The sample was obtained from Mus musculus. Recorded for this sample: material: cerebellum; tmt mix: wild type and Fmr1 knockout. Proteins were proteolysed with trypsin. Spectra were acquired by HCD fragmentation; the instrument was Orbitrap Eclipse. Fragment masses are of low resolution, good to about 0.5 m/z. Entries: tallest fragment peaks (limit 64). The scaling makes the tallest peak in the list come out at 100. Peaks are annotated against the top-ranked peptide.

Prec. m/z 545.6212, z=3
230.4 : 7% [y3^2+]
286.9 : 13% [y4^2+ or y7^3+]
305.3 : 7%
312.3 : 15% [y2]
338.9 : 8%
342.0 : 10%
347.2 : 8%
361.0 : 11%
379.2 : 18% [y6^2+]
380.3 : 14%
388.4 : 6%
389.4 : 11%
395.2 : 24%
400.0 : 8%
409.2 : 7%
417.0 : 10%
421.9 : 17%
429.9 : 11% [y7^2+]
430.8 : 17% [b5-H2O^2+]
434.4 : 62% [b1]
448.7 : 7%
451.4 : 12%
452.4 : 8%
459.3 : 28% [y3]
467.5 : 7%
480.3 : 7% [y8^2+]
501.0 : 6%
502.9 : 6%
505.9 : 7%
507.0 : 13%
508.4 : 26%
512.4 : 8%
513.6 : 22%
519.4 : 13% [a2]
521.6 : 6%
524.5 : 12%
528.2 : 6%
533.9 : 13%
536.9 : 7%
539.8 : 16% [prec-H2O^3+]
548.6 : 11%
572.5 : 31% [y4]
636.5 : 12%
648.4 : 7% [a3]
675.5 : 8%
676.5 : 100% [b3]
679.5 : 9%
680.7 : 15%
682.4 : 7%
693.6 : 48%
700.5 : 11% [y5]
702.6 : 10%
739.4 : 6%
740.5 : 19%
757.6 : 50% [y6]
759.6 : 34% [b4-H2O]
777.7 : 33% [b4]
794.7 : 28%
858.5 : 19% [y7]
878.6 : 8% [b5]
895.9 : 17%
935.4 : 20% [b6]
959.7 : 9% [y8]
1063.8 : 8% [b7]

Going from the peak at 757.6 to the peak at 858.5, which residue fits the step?
Measured gap 100.9 versus residue mass 101.0: a match to threonine (T).

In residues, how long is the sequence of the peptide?
The peptide is 11 residues long.

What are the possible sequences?
(+304.21)-ELETTGQIM(+15.99)HR
Conf.: high

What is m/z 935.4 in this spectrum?
m/z 935.4 = b6; the first 6 residues (ELETTG), charge 1+.